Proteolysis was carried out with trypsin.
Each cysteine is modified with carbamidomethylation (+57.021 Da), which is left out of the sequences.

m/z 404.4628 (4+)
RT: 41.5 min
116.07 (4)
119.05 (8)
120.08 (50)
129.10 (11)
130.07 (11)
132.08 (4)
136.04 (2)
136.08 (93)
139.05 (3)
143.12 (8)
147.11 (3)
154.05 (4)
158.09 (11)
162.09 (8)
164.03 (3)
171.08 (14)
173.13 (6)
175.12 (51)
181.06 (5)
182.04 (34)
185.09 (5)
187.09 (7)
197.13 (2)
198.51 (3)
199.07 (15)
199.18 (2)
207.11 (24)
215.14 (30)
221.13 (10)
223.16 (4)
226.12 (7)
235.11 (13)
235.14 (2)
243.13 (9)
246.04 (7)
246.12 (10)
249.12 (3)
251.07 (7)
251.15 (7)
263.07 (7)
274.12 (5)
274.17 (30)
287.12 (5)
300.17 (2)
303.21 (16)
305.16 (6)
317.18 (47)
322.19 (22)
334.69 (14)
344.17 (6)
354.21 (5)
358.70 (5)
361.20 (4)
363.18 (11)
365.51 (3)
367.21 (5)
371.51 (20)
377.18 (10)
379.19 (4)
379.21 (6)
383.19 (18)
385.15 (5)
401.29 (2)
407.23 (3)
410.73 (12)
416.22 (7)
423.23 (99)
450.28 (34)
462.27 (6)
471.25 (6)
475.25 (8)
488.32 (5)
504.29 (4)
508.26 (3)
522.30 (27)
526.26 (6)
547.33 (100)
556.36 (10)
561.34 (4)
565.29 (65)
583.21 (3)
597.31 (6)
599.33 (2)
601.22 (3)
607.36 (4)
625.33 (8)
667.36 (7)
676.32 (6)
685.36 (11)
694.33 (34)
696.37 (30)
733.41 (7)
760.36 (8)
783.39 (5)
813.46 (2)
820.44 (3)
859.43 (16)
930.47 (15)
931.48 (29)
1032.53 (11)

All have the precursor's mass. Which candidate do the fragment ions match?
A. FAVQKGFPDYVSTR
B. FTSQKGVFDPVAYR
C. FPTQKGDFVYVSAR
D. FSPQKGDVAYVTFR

D: FSPQKGDVAYVTFR. Totals of matched b and y ions: 3 for A, 2 for B, 1 for C and 9 for D.

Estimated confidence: 0.99
Peak labels:
120.08  imm. F
136.08  imm. Y
158.09  y1-NH3
175.12  y1
207.11  a2
235.11  b2
305.16  y2-NH3
322.19  y2
354.21  int PQK
423.23  y3
504.29  y4-H2O
522.30  y4
526.26  int PQKGD
625.33  int PQKGDV
667.36  y5-H2O
685.36  y5
760.36  b7
859.43  b8
930.47  b9